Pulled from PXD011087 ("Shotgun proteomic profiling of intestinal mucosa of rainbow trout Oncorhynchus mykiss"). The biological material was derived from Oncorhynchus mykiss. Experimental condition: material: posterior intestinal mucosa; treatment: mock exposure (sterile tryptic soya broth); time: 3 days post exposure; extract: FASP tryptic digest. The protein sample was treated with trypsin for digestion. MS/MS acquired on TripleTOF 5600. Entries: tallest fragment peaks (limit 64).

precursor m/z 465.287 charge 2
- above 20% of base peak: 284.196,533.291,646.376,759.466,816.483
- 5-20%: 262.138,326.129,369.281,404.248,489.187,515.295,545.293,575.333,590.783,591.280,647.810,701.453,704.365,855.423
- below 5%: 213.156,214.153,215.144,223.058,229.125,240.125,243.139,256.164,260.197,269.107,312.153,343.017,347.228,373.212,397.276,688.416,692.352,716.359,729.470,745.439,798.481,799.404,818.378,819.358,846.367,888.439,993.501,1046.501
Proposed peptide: LGLIEGSLK
Confidence: 0.99
PTMs: none | Calculated monoisotopic mass: 928.5593 Da | Bond coverage: 7 of 8 | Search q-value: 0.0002 | Observed mass: 928.559 Da
Identified fragments:
ion	m/z
y2	260.20
y3	347.23
y4	404.25
y5	533.29
y6	646.38
y7	759.47
y8	816.48
b3	284.20
b4	397.28
y8-H2O	798.48